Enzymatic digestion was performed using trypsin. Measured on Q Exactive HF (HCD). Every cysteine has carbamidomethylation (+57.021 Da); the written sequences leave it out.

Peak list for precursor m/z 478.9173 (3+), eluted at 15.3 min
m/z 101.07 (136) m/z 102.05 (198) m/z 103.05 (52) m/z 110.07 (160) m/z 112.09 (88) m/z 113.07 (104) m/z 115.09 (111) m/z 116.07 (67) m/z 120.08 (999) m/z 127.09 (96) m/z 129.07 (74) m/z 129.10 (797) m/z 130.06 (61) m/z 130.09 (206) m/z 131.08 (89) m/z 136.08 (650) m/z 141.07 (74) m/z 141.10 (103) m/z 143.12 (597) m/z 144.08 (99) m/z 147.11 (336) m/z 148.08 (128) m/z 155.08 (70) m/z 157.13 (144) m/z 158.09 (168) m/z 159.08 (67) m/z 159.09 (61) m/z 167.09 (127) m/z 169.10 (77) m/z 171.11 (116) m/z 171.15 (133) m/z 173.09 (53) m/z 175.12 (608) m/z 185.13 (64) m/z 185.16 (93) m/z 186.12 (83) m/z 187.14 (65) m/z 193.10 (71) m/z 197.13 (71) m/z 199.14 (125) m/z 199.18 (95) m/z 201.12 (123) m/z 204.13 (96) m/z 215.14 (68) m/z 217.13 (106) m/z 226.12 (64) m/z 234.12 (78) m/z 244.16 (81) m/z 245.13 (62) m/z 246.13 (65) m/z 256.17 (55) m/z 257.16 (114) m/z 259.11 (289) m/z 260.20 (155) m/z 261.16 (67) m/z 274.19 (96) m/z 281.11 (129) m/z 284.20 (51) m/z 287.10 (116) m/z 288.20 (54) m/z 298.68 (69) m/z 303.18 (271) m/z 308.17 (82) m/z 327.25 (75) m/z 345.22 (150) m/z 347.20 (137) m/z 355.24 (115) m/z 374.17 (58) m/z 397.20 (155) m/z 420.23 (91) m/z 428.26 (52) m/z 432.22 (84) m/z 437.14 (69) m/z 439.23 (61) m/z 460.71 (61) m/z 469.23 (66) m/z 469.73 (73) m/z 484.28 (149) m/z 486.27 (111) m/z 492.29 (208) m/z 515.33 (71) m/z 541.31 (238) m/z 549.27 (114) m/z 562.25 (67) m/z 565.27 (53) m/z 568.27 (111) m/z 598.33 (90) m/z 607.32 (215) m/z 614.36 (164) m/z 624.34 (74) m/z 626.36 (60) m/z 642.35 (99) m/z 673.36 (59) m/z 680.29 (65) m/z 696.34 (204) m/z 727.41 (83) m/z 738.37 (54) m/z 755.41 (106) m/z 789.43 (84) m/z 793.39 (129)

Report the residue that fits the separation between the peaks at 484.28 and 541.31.
Difference 57.03, in line with glycine (G) (residue mass 57.02).

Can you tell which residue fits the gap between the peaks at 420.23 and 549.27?
Gap 129.04: glutamate (E), residue mass 129.04.

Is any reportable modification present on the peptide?
No, none to report.

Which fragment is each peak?
147.11 y1, 260.20 y2, 420.23 y3, 549.27 y4, 696.34 y5, 793.39 y6, 397.20 y6++, 256.17 b2, 355.24 b3, 484.28 b4, 541.31 b5, 642.35 b6, 129.10 y1-H2O, 130.09 y1-NH3, 120.08 b2-NH3++, 624.34 b6-H2O, 327.25 a3, 614.36 a6, 374.17 internal-PFE, 437.14 internal-FEC, 102.05 E immonium, 112.09 R-NH3 immonium

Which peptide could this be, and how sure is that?
RVVEGTPFECLK
Estimated probability: 0.99

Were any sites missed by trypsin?
Uncut after R1; total 1.